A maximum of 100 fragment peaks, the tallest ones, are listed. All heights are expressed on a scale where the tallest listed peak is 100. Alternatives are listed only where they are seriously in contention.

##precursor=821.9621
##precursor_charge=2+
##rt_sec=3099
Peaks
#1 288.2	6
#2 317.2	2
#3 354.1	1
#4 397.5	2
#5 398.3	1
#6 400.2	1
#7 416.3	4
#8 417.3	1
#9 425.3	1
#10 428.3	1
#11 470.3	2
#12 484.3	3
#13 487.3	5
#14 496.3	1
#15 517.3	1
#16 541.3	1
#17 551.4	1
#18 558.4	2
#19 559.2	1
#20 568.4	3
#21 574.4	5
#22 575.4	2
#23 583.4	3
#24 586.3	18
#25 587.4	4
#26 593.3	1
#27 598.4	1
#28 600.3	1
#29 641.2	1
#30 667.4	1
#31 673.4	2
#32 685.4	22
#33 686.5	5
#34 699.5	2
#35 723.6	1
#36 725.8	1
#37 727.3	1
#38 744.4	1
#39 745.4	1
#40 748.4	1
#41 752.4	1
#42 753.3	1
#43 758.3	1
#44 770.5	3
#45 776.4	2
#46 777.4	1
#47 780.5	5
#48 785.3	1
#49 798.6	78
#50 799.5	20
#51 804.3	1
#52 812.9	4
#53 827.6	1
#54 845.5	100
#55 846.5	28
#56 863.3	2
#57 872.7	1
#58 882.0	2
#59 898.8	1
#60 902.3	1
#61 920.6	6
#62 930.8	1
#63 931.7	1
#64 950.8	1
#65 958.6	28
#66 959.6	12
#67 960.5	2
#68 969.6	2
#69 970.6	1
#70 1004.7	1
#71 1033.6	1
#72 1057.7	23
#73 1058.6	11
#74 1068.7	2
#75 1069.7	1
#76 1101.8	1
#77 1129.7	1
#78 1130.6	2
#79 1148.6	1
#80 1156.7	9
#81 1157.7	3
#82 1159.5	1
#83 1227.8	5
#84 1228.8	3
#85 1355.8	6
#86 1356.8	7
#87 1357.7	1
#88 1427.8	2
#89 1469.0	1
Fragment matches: 288.2 -> y2, 845.5 -> y7, 958.6 -> y8, 1057.7 -> y9, 1156.7 -> y10, 1227.8 -> y11, 1356.8 -> y12, 1427.8 -> y13, 416.3 -> b4, 586.3 -> b6, 685.4 -> b7, 798.6 -> b8, 1355.8 -> b13, 568.4 -> b6-H2O, 780.5 -> b8-H2O, 770.5 -> a8, 417.3 -> b4 isotope, 587.4 -> b6 isotope, 686.5 -> b7 isotope, 799.5 -> b8 isotope, 846.5 -> y7 isotope, 959.6 -> y8 isotope, 1058.6 -> y9 isotope, 1157.7 -> y10 isotope, 1228.8 -> y11 isotope, 1357.7 -> y12 isotope
Assignment: SKAEAVVIPPFTDIR
Confidence: 99%
Elemental formula: C75H123N19O22; Bonds covered: 8 of 14; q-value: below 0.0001; Source protein: Triosephosphate isomerase (tpiA, U1GGV1); Protein positions: 39-53; Species: Cutibacterium granulosum; Measured neutral mass: 1641.910 Da; Residues whose order the peaks leave open: S1-K2, P9-D13, I14-R15

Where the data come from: The specimen is from Cutibacterium granulosum DSM 20700. Enzymatic digestion was performed using trypsin. MS/MS on Orbitrap Fusion Lumos, fragmentation by CID. The fragment scans are low resolution (about ±0.5 m/z).